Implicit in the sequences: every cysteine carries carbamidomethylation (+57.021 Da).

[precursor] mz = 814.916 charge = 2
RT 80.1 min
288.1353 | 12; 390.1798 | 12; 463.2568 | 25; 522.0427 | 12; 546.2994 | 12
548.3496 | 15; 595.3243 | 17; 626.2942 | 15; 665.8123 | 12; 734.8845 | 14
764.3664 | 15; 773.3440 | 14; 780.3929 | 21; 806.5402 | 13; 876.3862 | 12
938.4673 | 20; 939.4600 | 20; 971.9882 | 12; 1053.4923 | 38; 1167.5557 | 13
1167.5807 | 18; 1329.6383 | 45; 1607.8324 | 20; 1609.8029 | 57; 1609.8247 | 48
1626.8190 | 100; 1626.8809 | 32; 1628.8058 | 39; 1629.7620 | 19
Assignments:
b4	463.2568
y6	780.3929
y8	938.4673
y9	1053.4923
y11	1329.6383
Candidate: SLVYLDGTELDFTR
Confidence in the match: 90%
Elemental formula: C73H113N17O25
Calculated monoisotopic mass: 1627.8094 Da
Intensity explained: 21%
Measured neutral mass: 1627.817 Da
Order not fixed by the main ion series: S1-V3, G7-T8, E9-R14

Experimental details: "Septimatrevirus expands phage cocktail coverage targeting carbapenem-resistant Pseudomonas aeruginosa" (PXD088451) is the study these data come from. The digesting enzyme was trypsin. Spectra were acquired on timsTOF HT.